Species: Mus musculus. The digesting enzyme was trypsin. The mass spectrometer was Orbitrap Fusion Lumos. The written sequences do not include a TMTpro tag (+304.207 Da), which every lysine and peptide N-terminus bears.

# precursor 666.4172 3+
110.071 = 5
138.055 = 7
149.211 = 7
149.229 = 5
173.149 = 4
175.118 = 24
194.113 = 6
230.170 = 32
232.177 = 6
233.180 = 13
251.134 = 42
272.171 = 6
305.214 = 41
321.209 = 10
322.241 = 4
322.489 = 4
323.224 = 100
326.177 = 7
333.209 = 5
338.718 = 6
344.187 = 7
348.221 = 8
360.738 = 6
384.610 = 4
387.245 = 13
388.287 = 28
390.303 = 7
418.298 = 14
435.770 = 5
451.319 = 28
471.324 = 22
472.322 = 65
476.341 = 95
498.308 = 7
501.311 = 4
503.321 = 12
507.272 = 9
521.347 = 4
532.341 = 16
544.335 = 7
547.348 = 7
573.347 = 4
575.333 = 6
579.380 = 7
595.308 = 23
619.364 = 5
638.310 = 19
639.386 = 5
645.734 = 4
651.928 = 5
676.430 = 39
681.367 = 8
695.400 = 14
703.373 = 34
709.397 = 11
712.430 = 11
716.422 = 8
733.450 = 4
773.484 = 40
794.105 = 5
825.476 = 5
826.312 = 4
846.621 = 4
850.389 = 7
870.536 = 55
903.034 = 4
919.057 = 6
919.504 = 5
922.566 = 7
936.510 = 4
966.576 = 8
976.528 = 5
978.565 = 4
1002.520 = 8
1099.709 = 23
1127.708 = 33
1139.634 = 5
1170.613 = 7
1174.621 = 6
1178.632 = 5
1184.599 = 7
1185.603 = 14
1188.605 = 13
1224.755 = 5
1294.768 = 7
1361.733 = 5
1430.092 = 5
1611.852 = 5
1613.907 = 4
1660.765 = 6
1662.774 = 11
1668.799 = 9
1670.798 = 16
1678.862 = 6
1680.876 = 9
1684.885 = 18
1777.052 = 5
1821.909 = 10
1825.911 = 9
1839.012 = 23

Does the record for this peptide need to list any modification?
No, nothing to report.

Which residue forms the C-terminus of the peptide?
K, lysine.

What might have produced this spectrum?
LNYKPPPQK - 99%

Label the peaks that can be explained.
305.214  intact tag
338.718  y3(2+)
387.245  y4(2+)
390.303  a1
418.298  b1
435.770  y5(2+)
451.319  y1
532.341  b2
579.380  y2
651.928  y6(2+)
676.430  y3
695.400  b3
733.450  y7(2+)
773.484  y4
870.536  y5
1099.709  a4
1127.708  b4
1224.755  b5

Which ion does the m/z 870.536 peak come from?
At m/z 870.536 the ion is y5, which denotes the last 5 residues (PPPQK), charge 1+.